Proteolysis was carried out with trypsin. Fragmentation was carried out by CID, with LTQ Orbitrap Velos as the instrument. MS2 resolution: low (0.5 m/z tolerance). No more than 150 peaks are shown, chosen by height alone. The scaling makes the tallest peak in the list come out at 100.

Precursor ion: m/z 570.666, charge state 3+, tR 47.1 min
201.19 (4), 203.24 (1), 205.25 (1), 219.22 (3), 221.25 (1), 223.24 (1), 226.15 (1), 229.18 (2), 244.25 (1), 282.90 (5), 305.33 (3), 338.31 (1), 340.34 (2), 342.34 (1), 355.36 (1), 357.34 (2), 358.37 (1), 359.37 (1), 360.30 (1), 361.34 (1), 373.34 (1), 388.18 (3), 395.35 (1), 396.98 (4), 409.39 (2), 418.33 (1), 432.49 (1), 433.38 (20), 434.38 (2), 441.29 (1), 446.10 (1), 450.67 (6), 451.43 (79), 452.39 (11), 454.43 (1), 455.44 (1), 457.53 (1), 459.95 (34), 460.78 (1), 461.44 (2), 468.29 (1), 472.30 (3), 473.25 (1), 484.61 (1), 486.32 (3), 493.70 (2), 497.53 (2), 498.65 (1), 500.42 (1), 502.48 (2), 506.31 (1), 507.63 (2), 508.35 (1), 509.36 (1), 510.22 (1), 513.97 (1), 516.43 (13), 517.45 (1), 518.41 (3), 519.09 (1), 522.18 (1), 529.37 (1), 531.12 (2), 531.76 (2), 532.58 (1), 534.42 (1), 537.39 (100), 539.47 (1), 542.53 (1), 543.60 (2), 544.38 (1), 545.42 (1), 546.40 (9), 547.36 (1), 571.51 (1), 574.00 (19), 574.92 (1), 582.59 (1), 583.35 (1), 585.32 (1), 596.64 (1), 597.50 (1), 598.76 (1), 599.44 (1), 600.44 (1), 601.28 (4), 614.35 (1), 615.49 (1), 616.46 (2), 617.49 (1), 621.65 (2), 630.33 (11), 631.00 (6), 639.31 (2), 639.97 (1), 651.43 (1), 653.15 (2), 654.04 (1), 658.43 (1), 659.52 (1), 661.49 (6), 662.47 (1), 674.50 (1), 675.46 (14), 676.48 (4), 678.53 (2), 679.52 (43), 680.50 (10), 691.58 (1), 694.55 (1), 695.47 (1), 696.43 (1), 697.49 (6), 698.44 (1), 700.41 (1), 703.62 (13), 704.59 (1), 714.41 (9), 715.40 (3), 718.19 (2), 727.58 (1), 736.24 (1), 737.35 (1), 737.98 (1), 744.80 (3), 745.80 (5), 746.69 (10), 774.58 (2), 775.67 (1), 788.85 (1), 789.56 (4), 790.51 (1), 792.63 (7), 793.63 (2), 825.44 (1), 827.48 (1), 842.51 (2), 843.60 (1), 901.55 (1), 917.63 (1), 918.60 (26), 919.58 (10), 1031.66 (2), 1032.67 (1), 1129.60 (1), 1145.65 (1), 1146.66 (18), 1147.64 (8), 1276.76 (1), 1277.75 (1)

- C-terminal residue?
  K, lysine.

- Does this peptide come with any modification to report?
  Yes, the peptide is modified: an iTRAQ 8-plex tag on the N-terminus and an iTRAQ 8-plex tag on K9.

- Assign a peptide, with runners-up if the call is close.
    (+304.21)-QLENELDLK(+304.21) - near certain, 99%

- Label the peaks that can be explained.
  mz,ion
282.90,y2++
396.98,y4++
433.38,b1
451.43,y1
452.39,y1 13C
459.95,b5++
516.43,b6++
546.40,b2
547.36,b2 13C
574.00,b7++ or y7-H2O++
630.33,b8++ or y8-H2O++
661.49,y3-H2O
662.47,y3-H2O 13C
675.46,b3
676.48,b3 13C
679.52,y3
680.50,y3 13C
774.58,y4-H2O
775.67,y4-H2O 13C
789.56,b4
790.51,b4 13C
792.63,y4
793.63,y4 13C
918.60,b5
919.58,b5 13C
1031.66,b6
1032.67,b6 13C
1146.66,b7
1147.64,b7 13C

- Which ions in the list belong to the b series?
  b1, b2, b3, b4, b5, b6 and b7.

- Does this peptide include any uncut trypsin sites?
  It has none.

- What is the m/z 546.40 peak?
  At m/z 546.40 the ion is b2, which denotes the first 2 residues (QL), charge 1+.

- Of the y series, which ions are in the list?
  y1, y2, y3 and y4.